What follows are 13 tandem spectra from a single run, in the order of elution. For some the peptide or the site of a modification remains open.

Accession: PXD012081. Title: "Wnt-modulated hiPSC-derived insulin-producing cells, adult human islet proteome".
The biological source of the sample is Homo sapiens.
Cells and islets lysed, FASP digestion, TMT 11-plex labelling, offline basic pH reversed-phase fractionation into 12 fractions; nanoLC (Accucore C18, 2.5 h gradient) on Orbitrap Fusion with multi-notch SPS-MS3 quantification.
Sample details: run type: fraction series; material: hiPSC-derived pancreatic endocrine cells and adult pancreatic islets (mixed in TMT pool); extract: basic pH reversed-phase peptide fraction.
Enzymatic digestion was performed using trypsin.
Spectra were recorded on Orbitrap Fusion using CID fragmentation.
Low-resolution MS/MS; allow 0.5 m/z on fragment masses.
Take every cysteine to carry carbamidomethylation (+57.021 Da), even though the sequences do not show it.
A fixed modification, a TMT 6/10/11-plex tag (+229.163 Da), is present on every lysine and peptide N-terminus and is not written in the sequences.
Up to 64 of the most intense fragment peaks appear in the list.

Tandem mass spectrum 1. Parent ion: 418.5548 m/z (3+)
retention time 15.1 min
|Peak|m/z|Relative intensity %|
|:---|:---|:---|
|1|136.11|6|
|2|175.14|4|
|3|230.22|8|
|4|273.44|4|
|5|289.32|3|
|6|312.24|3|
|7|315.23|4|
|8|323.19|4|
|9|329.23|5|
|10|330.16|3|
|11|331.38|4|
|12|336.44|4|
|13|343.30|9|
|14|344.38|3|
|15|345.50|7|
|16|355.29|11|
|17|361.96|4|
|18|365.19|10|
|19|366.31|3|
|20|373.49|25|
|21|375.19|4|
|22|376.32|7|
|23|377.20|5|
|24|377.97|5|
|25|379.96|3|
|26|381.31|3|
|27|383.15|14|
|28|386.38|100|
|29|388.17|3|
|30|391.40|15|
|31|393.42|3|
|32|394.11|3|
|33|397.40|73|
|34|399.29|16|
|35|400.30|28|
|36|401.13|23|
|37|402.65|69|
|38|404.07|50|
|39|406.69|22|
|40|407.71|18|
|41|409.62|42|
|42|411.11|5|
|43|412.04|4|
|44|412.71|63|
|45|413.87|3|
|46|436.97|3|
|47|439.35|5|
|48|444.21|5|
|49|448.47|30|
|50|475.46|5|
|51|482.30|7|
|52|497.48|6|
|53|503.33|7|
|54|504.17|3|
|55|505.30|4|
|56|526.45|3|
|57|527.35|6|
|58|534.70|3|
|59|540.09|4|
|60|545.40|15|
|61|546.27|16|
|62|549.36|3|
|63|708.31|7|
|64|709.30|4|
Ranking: {"TLTYM(ox)SHR": 0.99}
Precursor mass error: -0.9 ppm
Explained intensity: 17%
Backbone bonds with an ion: 7 of 7
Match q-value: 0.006
Matched peaks: y1 at 175.14, y2 at 312.24, y3 at 399.29, y4 at 546.27, b1 at 331.38, b2 at 444.21, b3 at 545.40, b4 at 708.31, precursor-H2O+++ at 412.71, imm. Y at 136.11

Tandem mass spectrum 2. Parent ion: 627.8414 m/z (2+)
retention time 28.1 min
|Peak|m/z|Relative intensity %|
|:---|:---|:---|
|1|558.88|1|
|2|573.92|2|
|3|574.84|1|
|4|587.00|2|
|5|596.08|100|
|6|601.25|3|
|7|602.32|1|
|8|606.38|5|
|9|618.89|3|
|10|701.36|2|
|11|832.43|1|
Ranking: {"TATVVMM(ox)TR": 0.75, "TATVVM(ox)MTR": 0.10}
Too few site-determining ions to place the modification firmly.
Matched peaks for the first candidate: precursor-H2O++ at 618.89

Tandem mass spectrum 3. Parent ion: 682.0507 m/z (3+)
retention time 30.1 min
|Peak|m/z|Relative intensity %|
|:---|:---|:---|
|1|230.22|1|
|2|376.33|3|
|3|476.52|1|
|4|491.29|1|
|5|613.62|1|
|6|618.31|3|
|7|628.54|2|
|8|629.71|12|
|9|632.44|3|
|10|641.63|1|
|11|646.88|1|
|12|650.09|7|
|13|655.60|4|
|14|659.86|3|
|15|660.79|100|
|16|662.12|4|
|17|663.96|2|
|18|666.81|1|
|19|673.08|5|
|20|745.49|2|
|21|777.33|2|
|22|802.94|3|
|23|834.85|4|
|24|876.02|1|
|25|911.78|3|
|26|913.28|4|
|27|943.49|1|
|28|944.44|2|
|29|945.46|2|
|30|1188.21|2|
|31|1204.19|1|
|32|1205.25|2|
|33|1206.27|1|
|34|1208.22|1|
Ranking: {"M(ox)QQSVYVKDDK": 0.90}
Precursor mass error: +1.2 ppm
Explained intensity: 1%
Backbone bonds with an ion: 1 of 10
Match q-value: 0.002
Matched peaks: y1 at 376.33

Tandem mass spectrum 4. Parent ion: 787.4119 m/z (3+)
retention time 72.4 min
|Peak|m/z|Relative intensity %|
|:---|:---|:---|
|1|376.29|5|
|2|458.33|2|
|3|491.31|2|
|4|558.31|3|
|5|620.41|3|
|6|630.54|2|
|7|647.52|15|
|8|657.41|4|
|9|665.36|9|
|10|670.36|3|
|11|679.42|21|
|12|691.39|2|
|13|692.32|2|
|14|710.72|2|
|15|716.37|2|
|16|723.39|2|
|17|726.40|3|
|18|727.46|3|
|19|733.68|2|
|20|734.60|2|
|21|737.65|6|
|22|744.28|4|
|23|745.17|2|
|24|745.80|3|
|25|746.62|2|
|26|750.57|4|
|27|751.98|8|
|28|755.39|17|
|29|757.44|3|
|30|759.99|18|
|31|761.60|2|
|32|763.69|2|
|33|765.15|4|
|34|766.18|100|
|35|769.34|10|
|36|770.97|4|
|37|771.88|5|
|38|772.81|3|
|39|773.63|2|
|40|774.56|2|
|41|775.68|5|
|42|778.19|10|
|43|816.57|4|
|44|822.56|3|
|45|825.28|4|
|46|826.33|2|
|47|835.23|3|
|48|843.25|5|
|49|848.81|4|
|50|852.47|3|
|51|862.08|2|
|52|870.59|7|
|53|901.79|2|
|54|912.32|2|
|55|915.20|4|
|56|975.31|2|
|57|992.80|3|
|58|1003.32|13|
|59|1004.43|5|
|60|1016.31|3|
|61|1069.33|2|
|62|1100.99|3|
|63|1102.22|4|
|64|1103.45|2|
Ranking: {"SQIVSVCPPM(ox)THLCEK": 0.99}
Precursor mass error: +1.5 ppm
Explained intensity: 20%
Backbone bonds with an ion: 7 of 15
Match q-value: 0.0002
Matched peaks: y3 at 665.36, y4 at 778.19, y5 at 915.20, y6 at 1016.31, y9++ at 679.42, y13++ at 901.79, b3 at 558.31, b5 at 744.28, b7 at 1003.32, b5 iso1 at 745.17, b7 iso1 at 1004.43

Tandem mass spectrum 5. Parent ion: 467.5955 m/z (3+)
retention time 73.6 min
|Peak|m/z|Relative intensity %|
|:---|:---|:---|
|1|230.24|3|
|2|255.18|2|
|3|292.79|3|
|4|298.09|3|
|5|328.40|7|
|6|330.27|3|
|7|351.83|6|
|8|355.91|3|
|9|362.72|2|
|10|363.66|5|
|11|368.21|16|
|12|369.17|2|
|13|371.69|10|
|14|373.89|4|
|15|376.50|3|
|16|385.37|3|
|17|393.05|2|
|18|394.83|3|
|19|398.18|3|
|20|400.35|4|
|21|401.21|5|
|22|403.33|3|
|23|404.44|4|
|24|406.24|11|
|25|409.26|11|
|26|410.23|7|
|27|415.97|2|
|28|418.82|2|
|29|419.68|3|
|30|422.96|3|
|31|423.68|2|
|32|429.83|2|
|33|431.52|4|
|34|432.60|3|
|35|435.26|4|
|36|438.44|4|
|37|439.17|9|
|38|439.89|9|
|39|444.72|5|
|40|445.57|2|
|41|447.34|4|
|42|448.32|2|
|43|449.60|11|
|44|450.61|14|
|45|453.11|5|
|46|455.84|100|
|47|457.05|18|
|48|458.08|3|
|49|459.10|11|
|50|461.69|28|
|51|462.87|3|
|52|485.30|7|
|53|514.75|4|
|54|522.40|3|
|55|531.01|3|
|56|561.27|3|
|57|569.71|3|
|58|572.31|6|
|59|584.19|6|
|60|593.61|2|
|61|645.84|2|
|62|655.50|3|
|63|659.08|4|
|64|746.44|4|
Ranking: {"AVLAASSSYFR": 0.98}
Precursor mass error: -1.1 ppm
Explained intensity: 21%
Backbone bonds with an ion: 5 of 10
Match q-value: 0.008
Matched peaks: y4 at 572.31, y7++ at 409.26, b5 at 655.50, b6++ at 371.69, b8++ at 459.10, b7-H2O++ at 406.24, b8-H2O++ at 449.60, precursor-H2O+++ at 461.69

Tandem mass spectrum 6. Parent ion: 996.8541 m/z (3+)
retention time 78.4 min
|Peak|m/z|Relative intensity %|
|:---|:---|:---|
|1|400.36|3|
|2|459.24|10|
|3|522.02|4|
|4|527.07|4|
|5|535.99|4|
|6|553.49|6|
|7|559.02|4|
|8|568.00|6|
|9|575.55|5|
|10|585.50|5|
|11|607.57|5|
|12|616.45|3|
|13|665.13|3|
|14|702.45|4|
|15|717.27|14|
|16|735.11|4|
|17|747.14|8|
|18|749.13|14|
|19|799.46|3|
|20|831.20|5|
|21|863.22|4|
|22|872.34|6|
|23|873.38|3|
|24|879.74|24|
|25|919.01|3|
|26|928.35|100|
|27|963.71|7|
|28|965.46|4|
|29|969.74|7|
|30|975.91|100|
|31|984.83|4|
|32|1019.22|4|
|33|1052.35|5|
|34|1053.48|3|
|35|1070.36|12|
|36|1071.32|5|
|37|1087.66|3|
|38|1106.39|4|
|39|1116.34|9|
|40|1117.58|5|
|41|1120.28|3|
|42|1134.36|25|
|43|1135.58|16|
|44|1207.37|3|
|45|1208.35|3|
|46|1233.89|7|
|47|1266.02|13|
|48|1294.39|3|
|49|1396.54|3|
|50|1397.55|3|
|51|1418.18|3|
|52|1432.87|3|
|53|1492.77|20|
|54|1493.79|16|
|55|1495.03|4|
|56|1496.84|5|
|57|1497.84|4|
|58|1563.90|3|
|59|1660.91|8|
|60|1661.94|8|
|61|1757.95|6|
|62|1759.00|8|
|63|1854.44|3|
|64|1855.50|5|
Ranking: {"M(ox)KEPSSPPPAPTSSTFGLQDGNLR": 0.99}
Precursor mass error: -0.8 ppm
Explained intensity: 49%
Backbone bonds with an ion: 10 of 23
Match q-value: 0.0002
Matched peaks: y4 at 459.24, y6 at 702.45, y8 at 872.34, y14 at 1492.77, y14++ at 747.14, y15 at 1563.90, y16 at 1660.91, y16++ at 831.20, y17 at 1757.95, y17++ at 879.74, y18++ at 928.35, b6++ at 568.00, b7++ at 616.45, b10 at 1496.84, b10++ at 749.13, b17++ at 1087.66, b19++ at 1208.35, b20++ at 1266.02, b2-NH3 at 717.27, y8 iso1 at 873.38, y14 iso1 at 1493.79, b10 iso1 at 1497.84, y16 iso1 at 1661.94, y17 iso1 at 1759.00

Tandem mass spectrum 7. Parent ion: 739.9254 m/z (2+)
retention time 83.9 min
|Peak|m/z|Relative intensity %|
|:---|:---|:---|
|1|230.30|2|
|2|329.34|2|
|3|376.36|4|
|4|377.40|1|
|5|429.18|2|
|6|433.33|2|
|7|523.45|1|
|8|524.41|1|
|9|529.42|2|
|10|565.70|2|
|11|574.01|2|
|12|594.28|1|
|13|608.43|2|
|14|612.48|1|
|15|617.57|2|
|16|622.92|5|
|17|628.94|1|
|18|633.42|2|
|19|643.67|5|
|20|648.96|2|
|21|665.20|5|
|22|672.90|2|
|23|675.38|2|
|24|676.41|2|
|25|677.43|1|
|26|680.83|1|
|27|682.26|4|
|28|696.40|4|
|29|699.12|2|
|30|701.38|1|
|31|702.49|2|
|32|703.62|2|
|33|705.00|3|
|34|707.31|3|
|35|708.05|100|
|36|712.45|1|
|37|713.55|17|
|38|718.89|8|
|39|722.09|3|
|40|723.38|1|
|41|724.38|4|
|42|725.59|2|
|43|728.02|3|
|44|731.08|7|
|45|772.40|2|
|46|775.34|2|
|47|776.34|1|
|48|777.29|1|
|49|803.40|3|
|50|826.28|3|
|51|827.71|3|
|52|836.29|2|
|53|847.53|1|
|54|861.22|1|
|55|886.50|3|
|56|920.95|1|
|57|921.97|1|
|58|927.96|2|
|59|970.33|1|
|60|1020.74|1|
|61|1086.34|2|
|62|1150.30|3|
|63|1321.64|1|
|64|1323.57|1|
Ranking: {"VSLM(ox)CPLGK": 0.90}
Precursor mass error: -2.7 ppm
Explained intensity: 7%
Backbone bonds with an ion: 2 of 8
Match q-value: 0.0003
Matched peaks: y1 at 376.36, y5 at 803.40, b4 at 676.41, precursor-H2O++ at 731.08, y1 iso1 at 377.40, b4 iso1 at 677.43

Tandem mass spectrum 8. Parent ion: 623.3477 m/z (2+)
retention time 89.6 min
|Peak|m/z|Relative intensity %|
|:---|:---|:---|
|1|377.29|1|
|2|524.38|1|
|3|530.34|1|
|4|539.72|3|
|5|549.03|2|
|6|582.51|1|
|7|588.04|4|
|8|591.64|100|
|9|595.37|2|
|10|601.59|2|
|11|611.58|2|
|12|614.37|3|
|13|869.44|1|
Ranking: {"FFVM(ox)TSLR": 0.90}
Precursor mass error: +1.5 ppm
Explained intensity: 4%
Backbone bonds with an ion: 2 of 7
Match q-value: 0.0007
Matched peaks: b1 at 377.29, b2 at 524.38, precursor-H2O++ at 614.37

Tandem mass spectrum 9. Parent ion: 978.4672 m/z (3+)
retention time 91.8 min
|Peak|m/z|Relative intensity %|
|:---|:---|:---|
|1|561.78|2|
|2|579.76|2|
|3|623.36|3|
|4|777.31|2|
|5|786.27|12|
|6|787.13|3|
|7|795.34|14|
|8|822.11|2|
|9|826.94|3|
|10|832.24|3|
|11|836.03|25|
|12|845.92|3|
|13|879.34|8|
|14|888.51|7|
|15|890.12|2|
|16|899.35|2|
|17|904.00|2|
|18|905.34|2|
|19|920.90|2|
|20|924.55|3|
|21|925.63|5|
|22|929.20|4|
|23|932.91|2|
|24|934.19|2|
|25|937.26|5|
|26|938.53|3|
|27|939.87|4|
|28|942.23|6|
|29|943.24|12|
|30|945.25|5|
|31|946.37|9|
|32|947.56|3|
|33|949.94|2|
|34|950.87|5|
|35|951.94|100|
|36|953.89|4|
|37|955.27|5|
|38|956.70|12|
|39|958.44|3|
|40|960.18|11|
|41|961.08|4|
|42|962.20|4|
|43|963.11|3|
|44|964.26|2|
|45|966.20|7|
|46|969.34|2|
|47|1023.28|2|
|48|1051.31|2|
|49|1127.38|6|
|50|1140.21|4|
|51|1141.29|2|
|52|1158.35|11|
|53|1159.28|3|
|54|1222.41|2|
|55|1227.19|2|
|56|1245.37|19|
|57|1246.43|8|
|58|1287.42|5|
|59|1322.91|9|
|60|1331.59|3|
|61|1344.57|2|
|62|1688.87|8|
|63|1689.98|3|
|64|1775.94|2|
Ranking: {"SCQSM(ox)TSLFSNTVSPTQDGTSSLPR": 0.90}
Precursor mass error: +1.8 ppm
Explained intensity: 41%
Backbone bonds with an ion: 8 of 24
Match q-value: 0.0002
Matched peaks: y8 at 832.24, y9 at 960.18, y11 at 1158.35, y11++ at 579.76, y12 at 1245.37, y12++ at 623.36, y13 at 1344.57, y18++ at 953.89, b9 at 1287.42, b12++ at 795.34, b17++ at 1051.31, b23++ at 1331.59, y9-H2O at 942.23, y9-NH3 at 943.24, b5-NH3 at 822.11, b12-H2O++ at 786.27, b13-H2O++ at 836.03, b14-H2O++ at 879.34, b21-H2O++ at 1222.41, b23-H2O++ or b23-NH3++ at 1322.91, y9 iso1 at 961.08, y11 iso1 at 1159.28, y12 iso1 at 1246.43

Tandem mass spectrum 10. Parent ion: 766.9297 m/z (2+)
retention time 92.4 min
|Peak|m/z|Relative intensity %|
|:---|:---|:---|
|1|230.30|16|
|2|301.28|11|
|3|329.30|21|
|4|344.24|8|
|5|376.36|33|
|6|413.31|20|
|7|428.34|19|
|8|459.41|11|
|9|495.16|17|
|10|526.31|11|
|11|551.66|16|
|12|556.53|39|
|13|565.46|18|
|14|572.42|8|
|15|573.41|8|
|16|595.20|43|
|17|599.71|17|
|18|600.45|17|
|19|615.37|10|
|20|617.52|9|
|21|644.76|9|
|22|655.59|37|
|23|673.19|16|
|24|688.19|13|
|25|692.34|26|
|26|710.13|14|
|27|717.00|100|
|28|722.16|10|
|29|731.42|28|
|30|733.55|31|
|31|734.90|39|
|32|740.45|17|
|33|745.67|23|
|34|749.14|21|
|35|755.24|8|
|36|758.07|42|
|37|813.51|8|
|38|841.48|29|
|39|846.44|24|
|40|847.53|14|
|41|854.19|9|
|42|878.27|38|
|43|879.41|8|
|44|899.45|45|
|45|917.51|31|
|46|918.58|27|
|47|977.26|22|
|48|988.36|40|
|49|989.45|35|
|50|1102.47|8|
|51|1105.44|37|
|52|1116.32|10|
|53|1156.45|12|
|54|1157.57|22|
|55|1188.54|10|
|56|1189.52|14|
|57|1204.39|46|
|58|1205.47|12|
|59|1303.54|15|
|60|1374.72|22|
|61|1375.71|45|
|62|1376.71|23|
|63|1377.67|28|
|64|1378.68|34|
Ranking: {"VVQVWFQNQR": 0.99}
Precursor mass error: -0.9 ppm
Explained intensity: 30%
Backbone bonds with an ion: 6 of 9
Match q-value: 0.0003
Matched peaks: y5 at 692.34, y6 at 878.27, y7 at 977.26, y8 at 1105.44, y9 at 1204.39, b1 at 329.30, b2 at 428.34, b3 at 556.53, b4 at 655.59, b5 at 841.48, b6 at 988.36, a1 at 301.28, a5 at 813.51, precursor-H2O++ at 758.07, y6 iso1 at 879.41, y9 iso1 at 1205.47

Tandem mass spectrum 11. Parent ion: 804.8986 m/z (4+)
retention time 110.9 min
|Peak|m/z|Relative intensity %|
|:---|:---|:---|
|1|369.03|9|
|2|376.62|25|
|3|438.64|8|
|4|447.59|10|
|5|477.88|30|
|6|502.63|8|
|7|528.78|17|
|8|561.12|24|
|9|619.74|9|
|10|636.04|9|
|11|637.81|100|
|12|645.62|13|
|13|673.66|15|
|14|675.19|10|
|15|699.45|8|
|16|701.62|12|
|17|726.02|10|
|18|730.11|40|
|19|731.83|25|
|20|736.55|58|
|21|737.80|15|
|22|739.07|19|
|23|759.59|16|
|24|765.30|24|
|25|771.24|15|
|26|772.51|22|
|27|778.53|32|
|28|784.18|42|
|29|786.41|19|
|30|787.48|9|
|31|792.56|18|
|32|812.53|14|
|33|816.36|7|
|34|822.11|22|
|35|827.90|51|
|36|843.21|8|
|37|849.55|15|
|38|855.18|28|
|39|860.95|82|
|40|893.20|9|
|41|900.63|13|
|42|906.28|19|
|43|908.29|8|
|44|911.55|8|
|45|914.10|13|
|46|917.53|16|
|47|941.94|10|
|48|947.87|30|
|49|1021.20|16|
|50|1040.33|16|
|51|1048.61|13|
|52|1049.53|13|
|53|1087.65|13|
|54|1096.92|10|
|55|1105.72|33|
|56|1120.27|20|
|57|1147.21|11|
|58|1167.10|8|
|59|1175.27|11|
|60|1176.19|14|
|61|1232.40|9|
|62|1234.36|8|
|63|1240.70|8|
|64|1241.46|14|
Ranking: {"TGPCFTQVNNQM(ox)CQGQLTGIVCTK": 0.99}
Precursor mass error: +1.6 ppm
Explained intensity: 14%
Backbone bonds with an ion: 7 of 23
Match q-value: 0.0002
Matched peaks: y4 at 736.55, y5 at 849.55, y6 at 906.28, b6 at 893.20, b9 at 1234.36, b12++ at 812.53, b17++ at 1105.72, b18-H2O++ at 1147.21

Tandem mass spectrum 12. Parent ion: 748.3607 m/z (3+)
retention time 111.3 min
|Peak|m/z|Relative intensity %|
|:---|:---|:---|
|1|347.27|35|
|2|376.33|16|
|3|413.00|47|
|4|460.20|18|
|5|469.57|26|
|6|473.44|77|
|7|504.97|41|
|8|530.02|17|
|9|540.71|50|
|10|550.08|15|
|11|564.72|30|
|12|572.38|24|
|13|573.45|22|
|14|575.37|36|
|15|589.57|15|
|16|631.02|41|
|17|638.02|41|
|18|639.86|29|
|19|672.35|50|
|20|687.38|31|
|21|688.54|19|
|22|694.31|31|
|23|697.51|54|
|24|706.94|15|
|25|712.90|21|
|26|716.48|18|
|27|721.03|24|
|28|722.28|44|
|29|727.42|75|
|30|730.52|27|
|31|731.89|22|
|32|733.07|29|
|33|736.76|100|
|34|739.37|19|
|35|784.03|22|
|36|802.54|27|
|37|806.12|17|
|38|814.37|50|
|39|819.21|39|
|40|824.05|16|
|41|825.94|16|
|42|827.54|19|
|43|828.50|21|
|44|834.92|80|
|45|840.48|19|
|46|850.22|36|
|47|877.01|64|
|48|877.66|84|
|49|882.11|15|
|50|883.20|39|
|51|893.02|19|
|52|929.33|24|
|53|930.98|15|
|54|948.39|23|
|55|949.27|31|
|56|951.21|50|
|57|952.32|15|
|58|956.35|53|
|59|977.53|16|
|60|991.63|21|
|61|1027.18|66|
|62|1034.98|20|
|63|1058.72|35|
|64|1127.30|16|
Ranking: {"IDTIAADESFTQM(ox)DLGDR": 0.99}
Precursor mass error: -1.1 ppm
Explained intensity: 29%
Backbone bonds with an ion: 11 of 17
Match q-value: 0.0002
Matched peaks: y3 at 347.27, y4 at 460.20, y5 at 575.37, y6 at 722.28, y7 at 850.22, y9++ at 550.08, b4 at 672.35, b6 at 814.37, b7 at 929.33, b11++ at 697.51, b13++ at 834.92, b15++ at 949.27, b16++ at 977.53, b17++ at 1034.98, b10-H2O++ at 638.02, b13-H2O++ at 825.94, y8 or y17++ at 951.21

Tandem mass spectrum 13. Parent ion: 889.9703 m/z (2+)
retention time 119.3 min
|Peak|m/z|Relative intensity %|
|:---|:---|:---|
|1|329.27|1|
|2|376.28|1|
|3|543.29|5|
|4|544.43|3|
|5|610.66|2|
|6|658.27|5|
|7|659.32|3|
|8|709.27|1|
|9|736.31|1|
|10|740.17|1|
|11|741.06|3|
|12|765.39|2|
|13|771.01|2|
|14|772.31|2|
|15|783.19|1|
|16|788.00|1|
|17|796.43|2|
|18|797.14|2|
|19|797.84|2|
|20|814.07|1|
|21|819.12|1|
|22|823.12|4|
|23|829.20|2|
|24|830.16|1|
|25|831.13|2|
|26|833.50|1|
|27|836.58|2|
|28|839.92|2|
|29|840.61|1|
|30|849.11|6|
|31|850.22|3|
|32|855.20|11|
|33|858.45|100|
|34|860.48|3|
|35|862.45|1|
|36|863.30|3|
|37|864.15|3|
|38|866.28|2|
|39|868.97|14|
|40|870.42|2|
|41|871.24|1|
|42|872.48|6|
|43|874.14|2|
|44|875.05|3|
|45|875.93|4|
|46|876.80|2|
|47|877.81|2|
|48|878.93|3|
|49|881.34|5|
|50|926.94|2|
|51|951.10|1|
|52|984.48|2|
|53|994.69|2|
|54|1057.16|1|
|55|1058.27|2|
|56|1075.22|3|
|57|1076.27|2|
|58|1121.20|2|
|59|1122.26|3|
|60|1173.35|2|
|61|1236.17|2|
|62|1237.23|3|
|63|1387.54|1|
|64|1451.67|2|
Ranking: {"VVDDLNPM(ox)LNFTR": 0.90}
Precursor mass error: +1.4 ppm
Explained intensity: 4%
Backbone bonds with an ion: 2 of 12
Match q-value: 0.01
Matched peaks: b3 at 543.29, b4 at 658.27